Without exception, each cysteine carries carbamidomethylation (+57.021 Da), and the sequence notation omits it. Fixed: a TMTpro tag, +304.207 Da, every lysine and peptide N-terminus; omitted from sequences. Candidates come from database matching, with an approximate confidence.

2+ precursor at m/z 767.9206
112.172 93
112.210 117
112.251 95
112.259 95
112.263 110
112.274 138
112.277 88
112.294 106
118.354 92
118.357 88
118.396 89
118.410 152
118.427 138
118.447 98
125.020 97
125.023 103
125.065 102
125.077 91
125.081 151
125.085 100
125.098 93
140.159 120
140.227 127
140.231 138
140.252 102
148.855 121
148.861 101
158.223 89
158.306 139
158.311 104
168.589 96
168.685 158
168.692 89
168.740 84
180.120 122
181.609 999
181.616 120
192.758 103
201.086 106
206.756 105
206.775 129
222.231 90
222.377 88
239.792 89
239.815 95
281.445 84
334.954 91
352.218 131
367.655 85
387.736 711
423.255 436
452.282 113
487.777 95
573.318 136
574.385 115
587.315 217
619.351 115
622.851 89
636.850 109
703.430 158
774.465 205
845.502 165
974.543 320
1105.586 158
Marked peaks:
ion	m/z
b3	574.385
b4	703.430
b5	774.465
b6	845.502
b7	974.543
b8	1105.586
Match: VGIEAAEMLLAN
ID confidence: 0.70
Lower-ranked matches: other (0.30)

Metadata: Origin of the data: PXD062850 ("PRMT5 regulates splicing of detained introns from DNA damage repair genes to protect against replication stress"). This sample is of Homo sapiens origin. The study asks why Merkel cell carcinoma cells are sensitive to PRMT5 inhibition. Cells were treated with a PRMT5 inhibitor for 4, 8 or 12 days and profiled by multiplexed TMT proteomics, alongside CRISPR screening and transcriptome analysis of detained intron splicing. Sample details: material: Merkel cell carcinoma cells. Proteins were subjected to digestion with trypsin. Acquired on Orbitrap Eclipse with HCD.